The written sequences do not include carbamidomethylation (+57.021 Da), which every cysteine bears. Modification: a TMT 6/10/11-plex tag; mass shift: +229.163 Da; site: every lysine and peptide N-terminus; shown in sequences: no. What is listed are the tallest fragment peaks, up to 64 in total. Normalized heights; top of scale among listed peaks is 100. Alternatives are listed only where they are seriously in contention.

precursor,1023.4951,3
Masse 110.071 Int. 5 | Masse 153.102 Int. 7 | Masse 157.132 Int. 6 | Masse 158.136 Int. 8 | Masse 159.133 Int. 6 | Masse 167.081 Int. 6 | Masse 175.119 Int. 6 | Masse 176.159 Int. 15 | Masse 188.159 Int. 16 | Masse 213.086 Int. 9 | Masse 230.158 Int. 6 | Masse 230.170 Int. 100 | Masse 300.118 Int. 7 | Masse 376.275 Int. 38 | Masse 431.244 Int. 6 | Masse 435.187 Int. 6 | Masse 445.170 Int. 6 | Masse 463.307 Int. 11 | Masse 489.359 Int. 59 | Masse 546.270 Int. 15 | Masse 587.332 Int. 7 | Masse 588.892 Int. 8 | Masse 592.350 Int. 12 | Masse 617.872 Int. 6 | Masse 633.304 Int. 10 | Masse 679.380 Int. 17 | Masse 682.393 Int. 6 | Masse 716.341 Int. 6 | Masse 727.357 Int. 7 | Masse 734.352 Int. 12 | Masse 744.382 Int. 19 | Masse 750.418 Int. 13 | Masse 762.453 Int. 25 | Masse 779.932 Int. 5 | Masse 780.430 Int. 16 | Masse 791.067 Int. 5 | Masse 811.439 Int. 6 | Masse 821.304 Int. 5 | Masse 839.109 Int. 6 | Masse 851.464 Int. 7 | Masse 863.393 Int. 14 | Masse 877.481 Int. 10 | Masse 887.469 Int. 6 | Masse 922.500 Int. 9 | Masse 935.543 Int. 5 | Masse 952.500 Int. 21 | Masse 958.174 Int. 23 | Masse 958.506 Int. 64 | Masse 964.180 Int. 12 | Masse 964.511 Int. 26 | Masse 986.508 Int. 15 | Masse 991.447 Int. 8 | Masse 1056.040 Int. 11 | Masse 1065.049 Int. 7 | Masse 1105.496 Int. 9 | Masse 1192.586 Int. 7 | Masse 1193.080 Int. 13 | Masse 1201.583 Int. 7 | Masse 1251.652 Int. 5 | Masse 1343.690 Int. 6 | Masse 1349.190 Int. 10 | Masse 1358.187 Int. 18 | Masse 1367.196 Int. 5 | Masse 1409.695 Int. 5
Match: ENRDIEIS(ph)T(ph)EEEKDTGDLK [very high]
Chemical formula: C114[13C]12H211N28[15N]3O52P2 | Calculated mass: 3067.4608 Da | Matched intensity: 42% | Bonds covered: 9 of 18 | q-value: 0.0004 | From protein: La-related protein 7 (LARP7, Q4G0J3) | Residues: 330-348 | Protein's organism: Homo sapiens | Residues the ladder does not order: E1-D4, I5-E6, I7-T9, T15-D17
Ions assigned:
y1+ +K	376.275
y2+ +L	489.359
y5+ +TGD	762.453
y6+ +D	877.481
y7++ +K	617.872
y8++ +E	682.393
y10++ +EE	811.439
b4+	744.382
b6+ +IE	986.508
b4-NH3+	727.357
a6+	958.506
cleaved tag	230.170

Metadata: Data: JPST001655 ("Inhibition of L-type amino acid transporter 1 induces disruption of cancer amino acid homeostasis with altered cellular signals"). Sample source (organism): Homo sapiens. Conditions of this sample: material: biliary tract cancer cells; strain: KKU-055; time: 30 min; extract: Fe(III)-IMAC phosphopeptide enrichment. Enzyme used for proteolysis: trypsin. Acquisition was done on Q Exactive.